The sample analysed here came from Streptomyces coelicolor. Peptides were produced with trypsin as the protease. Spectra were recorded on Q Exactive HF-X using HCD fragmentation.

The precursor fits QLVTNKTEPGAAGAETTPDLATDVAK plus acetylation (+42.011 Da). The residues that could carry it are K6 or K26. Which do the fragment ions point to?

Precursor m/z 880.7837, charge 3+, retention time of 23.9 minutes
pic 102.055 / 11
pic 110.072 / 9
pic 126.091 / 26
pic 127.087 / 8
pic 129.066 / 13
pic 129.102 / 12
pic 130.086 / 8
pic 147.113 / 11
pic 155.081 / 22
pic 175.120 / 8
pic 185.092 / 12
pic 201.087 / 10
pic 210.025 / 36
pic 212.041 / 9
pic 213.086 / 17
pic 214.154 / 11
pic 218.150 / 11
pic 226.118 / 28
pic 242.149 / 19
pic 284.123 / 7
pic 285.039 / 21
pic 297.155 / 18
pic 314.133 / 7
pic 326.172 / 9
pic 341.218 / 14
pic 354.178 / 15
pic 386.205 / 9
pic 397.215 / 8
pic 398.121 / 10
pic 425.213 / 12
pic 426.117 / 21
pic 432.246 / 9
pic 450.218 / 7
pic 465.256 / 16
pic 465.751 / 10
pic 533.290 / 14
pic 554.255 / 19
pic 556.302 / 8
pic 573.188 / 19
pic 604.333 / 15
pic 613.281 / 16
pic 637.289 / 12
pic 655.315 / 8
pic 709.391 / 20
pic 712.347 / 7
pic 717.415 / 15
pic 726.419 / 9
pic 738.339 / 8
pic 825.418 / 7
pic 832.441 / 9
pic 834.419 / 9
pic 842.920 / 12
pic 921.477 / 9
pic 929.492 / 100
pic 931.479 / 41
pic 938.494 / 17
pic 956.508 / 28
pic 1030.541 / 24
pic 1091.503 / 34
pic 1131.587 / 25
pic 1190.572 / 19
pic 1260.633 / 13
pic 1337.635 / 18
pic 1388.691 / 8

A modification at K6 accounts for y9+ at 929.492, b8+ at 956.508 and y11+ at 1131.587, whereas one at K26 does not. The residue carrying it is K6: QLVTNK(ac)TEPGAAGAETTPDLATDVAK.

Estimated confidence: confident
Fragment ions: 147.113 is y1+ +K | 218.150 is y2+ +A | 432.246 is y4+ +DV | 533.290 is y5+ +T | 604.333 is y6+ +A | 717.415 is y7+ +L | 832.441 is y8+ +D | 929.492 is y9+ +P | 465.256 is y9++ | 1030.541 is y10+ +T | 1131.587 is y11+ +T | 1260.633 is y12+ +E | 1388.691 is y14+ +GA | 842.920 is y18++ | 242.149 is b2+ +QL | 341.218 is b3+ +V | 556.302 is b5+ +TN | 726.419 is b6+ +K(ac) | 956.508 is b8+ +TE | 129.102 is y1-H2O+ | 130.086 is y1-NH3+ | 834.419 is y18-NH3++ | 709.391 is b6-NH3+ | 938.494 is b8-H2O+ | 214.154 is a2+ | 127.087 is internal PG-CO | 129.066 is internal GA | 155.081 is internal PG | 185.092 is internal PD-CO | 201.087 is internal AE | 213.086 is internal PD | 226.118 is internal PGA | 284.123 is internal EPG | 297.155 is internal PGAA | 314.133 is internal TPD | 326.172 is internal PDL | 354.178 is internal PGAAG | 386.205 is internal TNK(ac) | 425.213 is internal PGAAGA | 613.281 is internal PDLATD | 102.055 is E immonium | 126.091 is K(ac)-NH3 immonium